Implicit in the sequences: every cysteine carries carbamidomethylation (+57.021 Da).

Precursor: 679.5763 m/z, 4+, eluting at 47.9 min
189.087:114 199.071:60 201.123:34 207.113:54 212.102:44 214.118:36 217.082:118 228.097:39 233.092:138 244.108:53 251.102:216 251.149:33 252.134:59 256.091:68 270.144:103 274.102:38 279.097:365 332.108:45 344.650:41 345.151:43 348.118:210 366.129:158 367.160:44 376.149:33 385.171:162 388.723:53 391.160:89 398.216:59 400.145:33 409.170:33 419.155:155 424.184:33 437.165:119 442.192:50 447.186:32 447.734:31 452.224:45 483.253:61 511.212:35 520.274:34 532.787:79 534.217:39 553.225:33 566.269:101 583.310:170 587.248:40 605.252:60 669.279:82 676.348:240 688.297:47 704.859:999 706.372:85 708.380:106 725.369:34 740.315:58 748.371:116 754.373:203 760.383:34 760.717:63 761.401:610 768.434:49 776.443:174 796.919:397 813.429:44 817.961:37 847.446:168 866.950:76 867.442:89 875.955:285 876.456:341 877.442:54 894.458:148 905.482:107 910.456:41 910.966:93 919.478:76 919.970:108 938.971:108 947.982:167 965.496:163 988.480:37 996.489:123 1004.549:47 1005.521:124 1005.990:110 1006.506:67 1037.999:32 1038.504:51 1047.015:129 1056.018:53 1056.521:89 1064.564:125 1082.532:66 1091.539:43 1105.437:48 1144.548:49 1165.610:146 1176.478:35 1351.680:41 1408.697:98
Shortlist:
#1 YDSAPATDGSGTALGWTVAWK[Methyl]NNYR - strong, 90%
Formula: C121H175N33O39
Precursor mass error: +1.3 ppm
Bonds covered: 20 of 24
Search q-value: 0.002
Source protein: Streptavidin (P22629)
Species: Streptomyces avidinii
Neutral mass: 2714.276 Da
Annotation: 189.087 int. TD-CO, 199.071 int. TD-H2O, 201.123 int. TV, 217.082 int. TD, 244.108 int. GW, 251.102 a2, 252.134 int. PAT-H2O, 256.091 int. DSA-H2O, 270.144 int. PAT, 274.102 int. DSA, 279.097 b2, 348.118 b3-H2O, 366.129 b3, 385.171 int. PATD, 409.170 a4, 419.155 b4-H2O, 437.165 b4, 442.192 int. PATDG, 447.734 y6(2+), 452.224 y3, 483.253 y7(2+), 532.787 y8(2+), 534.217 b5, 566.269 y4, 583.310 y9(2+), 587.248 b6-H2O, 605.252 b6, 676.348 y10(2+), 688.297 b7-H2O, 704.859 y11(2+), 708.380 y5, 760.383 y21(3+), 760.717 y21(3+) M+1, 761.401 y12(2+), 796.919 y13(2+), 847.446 y14(2+), 866.950 y15-H2O(2+), 867.442 y15-NH3(2+), 875.955 y15(2+), 876.456 y15(2+) M+1, 877.442 y6-NH3, 894.458 y6, 910.456 y16-H2O(2+), 910.966 y16-NH3(2+), 919.478 y16(2+), 938.971 y17-H2O(2+), 947.982 y17(2+), 965.496 y7, 996.489 y18-H2O(2+), 1047.015 y19-H2O(2+), 1056.018 y19(2+), 1056.521 y19(2+) M+1, 1064.564 y8, 1082.532 y20-H2O(2+), 1091.539 y20(2+), 1105.437 b12-H2O, 1165.610 y9, 1176.478 b13-H2O, 1351.680 y10, 1408.697 y11

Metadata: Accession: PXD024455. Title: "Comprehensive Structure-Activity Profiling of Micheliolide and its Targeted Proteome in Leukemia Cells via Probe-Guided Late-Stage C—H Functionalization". This one is from Homo sapiens. The proteins underwent trypsin digestion. Instrument used: Q Exactive Plus. Fragmentation used: HCD.